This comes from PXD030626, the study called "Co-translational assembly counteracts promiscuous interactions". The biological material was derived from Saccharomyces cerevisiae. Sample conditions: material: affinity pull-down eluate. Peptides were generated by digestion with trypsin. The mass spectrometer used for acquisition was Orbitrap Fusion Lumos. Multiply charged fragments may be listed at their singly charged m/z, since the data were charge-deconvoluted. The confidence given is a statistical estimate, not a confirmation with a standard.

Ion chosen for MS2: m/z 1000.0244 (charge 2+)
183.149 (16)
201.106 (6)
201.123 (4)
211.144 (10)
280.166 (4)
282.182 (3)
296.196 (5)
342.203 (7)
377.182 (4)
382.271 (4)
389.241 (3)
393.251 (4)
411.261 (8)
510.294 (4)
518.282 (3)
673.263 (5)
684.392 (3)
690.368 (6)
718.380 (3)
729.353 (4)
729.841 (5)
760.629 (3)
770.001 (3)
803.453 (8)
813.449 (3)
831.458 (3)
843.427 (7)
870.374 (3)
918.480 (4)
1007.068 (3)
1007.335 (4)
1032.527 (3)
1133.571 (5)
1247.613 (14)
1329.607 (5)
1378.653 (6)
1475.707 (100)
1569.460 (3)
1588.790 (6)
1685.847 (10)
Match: ISLPLPMNTNDLTAELEK, probability 0.99
Mods: none
Molecular formula: C87H147N21O30S
Calculated mass: 1998.0343 Da
Precursor mass error: -0.0 ppm
Matched intensity: 77%
Bond coverage: 13 of 17
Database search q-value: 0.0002
Order taken from the database: I1-S2, T13-A14, L16-K18
Assigned peaks: LP-CO internal at 183.149 | b2 at 201.123 | LP internal at 211.144 | b3-H2O at 296.196 | y3 at 389.241 | b4-H2O at 393.251 | b4 at 411.261 | y4 at 518.282 | PMNTND internal at 673.263 | y6 at 690.368 | y13-H2O²⁺ at 729.353 | y13-NH3²⁺ at 729.841 | y7 at 803.453 | y15²⁺ at 843.427 | y8 at 918.480 | y9 at 1032.527 | y10 at 1133.571 | y11 at 1247.613 | y12 at 1378.653 | y13 at 1475.707 | y14 at 1588.790 | y15 at 1685.847